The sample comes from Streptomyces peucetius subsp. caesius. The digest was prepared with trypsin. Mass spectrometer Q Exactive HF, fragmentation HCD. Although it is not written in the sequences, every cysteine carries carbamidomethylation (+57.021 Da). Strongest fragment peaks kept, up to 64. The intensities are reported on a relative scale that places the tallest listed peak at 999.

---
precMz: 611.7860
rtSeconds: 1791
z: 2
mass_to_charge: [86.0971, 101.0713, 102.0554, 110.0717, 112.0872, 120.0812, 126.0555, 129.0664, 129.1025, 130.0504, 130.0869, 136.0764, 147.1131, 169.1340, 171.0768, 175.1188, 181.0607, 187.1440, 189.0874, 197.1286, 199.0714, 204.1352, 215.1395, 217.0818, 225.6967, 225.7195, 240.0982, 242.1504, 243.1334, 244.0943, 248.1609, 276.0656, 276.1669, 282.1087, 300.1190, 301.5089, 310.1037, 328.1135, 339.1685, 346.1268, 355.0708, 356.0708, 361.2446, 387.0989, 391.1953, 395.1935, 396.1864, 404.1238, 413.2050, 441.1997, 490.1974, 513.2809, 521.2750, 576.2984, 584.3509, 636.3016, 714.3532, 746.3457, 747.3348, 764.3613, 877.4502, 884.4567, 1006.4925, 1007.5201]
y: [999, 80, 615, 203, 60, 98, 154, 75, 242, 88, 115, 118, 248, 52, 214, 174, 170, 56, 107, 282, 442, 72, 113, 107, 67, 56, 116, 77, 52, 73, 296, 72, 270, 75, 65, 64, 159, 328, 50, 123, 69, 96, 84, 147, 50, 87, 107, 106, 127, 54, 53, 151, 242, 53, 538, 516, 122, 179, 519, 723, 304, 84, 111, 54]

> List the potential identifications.
ESEIQDCLTK
Est. probability: 0.99

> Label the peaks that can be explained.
{"immonium L/I": 86.0971, "immonium Q": 101.0713, "a1": 102.0554, "y1-H2O": 129.1025, "y1-NH3": 130.0869, "y1": 147.1131, "internal-LT-CO": 187.1440, "a2": 189.0874, "internal-LT-H2O": 197.1286, "b2-H2O": 199.0714, "internal-LT": 215.1395, "b2": 217.0818, "internal-IQ": 242.1504, "internal-EI": 243.1334, "internal-QD": 244.0943, "y2": 248.1609, "internal-DC": 276.0656, "b3-H2O": 328.1135, "b3": 346.1268, "y3": 361.2446, "internal-QDC": 404.1238, "b4-H2O": 441.1997, "internal-DCLT": 490.1974, "y4": 521.2750, "y5": 636.3016, "y6-H2O": 746.3457, "y6-NH3": 747.3348, "y6": 764.3613, "y7": 877.4502, "y8": 1006.4925}

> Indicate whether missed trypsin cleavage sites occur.
No.

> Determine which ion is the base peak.
m/z 86.0971 is identified as immonium L/I, representing the immonium ion of leucine or isoleucine.

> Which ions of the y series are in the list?
y1, y2, y3, y4, y5, y6, y7 and y8.